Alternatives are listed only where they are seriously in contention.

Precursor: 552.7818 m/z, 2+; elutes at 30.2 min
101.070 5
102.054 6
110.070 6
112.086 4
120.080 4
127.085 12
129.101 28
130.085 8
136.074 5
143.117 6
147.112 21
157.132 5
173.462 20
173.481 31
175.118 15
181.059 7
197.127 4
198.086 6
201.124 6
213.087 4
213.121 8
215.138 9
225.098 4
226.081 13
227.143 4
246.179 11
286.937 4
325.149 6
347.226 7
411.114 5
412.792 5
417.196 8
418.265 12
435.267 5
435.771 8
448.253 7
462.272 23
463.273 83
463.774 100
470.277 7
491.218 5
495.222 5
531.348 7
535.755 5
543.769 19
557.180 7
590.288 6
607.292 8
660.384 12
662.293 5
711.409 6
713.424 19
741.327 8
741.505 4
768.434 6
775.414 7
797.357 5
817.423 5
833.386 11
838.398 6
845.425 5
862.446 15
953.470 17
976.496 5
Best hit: QNSDELATVK
Match probability: 0.99
PTMs: none; Molecular formula: C45H77N13O19; Calculated mass: 1103.5459 Da; Mass error: +2.9 ppm; Precursor neutral mass: 1103.549 Da; Order not fixed by the main ion series: none
Peaks accounted for: y1 at 147.112, y2 at 246.179, y3 at 347.226, y4 at 418.265, y5 at 531.348, y6 at 660.384, y7 at 775.414, y8 at 862.446, y9 at 976.496, y1-H2O at 129.101, y1-NH3 at 130.085, y8-NH3 at 845.425, b2-H2O at 225.098, b2-NH3 at 226.081, b5-NH3 at 557.180, a1 at 101.070, prec-H2O++ at 543.769, immonium E at 102.054

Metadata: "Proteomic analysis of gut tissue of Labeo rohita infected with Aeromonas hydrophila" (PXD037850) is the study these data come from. Source organism: Labeo rohita. Sample details: material: intestine tissue; treatment: vehicle (PBS injection); time: 48 hours post infection. Digestion was done with trypsin. Instrument and fragmentation method: Orbitrap Fusion, HCD.